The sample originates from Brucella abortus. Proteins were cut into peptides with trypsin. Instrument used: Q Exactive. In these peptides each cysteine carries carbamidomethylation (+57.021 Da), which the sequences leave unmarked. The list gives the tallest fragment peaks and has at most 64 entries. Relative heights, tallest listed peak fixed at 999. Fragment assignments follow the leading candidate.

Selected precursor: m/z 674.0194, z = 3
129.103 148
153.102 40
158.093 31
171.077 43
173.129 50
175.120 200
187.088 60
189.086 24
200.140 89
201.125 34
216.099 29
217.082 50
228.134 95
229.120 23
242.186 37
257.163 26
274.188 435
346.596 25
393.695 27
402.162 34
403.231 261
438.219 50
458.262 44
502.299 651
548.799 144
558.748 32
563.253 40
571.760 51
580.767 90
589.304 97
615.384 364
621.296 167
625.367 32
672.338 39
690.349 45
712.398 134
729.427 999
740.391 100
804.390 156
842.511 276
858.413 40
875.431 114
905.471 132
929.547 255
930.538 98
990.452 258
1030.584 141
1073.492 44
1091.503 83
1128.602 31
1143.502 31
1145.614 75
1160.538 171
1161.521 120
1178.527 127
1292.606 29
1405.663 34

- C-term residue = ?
  R, that is, arginine.

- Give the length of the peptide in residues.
  The peptide has 18 residues.

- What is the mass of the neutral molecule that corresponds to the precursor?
  Taking the proton mass 1.00728 off the m/z and then multiplying by 3 gives 2019.036 Da.

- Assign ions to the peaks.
  158.09 y1-NH3; 171.08 internal-TS-H2O; 173.13 internal-LS-CO; 175.12 y1; 189.09 internal-TS; 200.14 internal-LN-CO; 201.13 internal-LS; 216.10 internal-TN; 217.08 internal-SE; 228.13 internal-LN; 229.12 internal-VE; 242.19 b2; 257.16 y2-NH3; 274.19 y2; 393.70 b7-H2O²⁺; 402.16 internal-TNAD; 403.23 y3; 438.22 b8²⁺; 458.26 b4; 502.30 y4; 580.77 b11-H2O²⁺; 589.30 b5; 615.38 y5; 672.34 b6-H2O; 690.35 b6; 712.40 y6-NH3; 729.43 y6; 804.39 b7; 842.51 y7; 858.41 b8-NH3; 875.43 b8; 929.55 y8; 990.45 b9; 1030.58 y9; 1073.49 b10-H2O; 1091.50 b10; 1128.60 y10-NH3; 1145.61 y10; 1160.54 b11-H2O; 1161.52 b11-NH3; 1178.53 b11; 1405.66 b13

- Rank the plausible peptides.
    KLSEMTNADTSLNIVEVR | 0.99

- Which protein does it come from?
  Small ribosomal subunit protein uS3 (rpsC, Q57CR4), residues 90 to 107.

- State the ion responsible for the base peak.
  For m/z 729.427, the assignment is y6: the last 6 residues (NIVEVR), charge 1+.